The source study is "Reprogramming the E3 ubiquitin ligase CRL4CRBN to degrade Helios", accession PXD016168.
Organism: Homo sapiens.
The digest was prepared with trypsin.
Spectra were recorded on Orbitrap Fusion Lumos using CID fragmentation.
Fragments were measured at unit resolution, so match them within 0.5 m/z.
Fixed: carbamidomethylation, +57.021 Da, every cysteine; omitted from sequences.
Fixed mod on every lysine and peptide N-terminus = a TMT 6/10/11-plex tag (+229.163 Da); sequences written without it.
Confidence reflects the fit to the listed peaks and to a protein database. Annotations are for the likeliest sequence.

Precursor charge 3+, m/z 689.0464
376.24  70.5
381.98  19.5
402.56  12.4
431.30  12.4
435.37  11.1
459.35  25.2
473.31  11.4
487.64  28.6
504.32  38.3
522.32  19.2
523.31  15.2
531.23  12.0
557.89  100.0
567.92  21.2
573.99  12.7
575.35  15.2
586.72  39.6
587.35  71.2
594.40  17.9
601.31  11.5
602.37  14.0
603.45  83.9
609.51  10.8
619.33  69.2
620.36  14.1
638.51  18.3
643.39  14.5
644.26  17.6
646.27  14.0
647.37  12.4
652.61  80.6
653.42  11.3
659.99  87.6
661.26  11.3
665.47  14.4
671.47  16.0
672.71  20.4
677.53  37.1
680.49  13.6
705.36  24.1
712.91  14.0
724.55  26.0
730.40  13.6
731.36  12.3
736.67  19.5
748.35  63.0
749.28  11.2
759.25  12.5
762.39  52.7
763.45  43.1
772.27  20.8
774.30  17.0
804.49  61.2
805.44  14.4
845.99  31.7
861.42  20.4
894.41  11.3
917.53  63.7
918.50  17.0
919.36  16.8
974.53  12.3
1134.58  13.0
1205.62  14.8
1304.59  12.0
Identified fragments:
376.24: y1
594.40: y3
665.47: y4
762.39: y5
381.98: y5 2+
619.33: b3
435.37: b5 2+
586.72: b8 2+
652.61: b9 2+
736.67: b11 2+
772.27: b12 2+
601.31: b3-H2O
643.39: b9-H2O 2+
620.36: b3 M+1
Peptide candidates:
* IEFHISTDMPAAFK	high
Mods: only the fixed ones
Molecular formula: C90[13C]8H151N19[15N]2O25S
Monoisotopic mass: 2064.1120 Da
Share of listed intensity explained: 26%
From protein: RNA-binding region-containing protein 3 (RNPC3, Q96LT9)
Residues: 321-334
Organism: Homo sapiens